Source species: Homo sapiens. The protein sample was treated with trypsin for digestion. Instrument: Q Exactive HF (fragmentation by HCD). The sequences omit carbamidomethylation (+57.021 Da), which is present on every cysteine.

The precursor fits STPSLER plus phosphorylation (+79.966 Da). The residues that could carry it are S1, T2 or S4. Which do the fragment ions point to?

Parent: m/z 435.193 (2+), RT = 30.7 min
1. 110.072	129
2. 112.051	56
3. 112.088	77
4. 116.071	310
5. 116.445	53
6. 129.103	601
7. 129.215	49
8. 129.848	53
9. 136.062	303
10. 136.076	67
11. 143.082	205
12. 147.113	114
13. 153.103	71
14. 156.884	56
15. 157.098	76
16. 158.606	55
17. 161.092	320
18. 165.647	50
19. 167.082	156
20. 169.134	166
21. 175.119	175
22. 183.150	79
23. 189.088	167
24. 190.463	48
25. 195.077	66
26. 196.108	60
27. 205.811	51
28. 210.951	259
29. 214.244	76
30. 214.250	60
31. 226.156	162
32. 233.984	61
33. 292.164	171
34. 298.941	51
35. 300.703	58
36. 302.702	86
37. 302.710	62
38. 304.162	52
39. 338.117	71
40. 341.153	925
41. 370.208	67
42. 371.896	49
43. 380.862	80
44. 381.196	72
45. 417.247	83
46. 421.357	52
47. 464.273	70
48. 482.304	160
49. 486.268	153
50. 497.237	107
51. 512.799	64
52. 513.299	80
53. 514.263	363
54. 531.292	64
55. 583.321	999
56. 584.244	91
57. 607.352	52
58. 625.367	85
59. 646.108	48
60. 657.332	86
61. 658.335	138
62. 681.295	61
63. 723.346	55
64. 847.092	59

With the modification on S4 there is a fit to b(2) at 189.088, y(5)++ at 341.153 and y(4) at 584.244; with it on T2 there is not. The signal assigned to b(2) at 189.088, y(5)++ at 341.153 and y(4) at 584.244 is compatible with S4 and not with S1. The modification resides on S4; written in full, STPS[+79.9663]LER.

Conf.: 99%
Assigned peaks: imm. R-NH3 at 112.09, a(2) at 161.09, y(1) at 175.12, b(2) at 189.09, y(5)-H3PO4++ at 292.16, y(2) at 304.16, y(5)++ at 341.15, y(3) at 417.25, y(4)-H3PO4 at 486.27, y(5)-H3PO4 at 583.32, y(4) at 584.24, y(5) at 681.30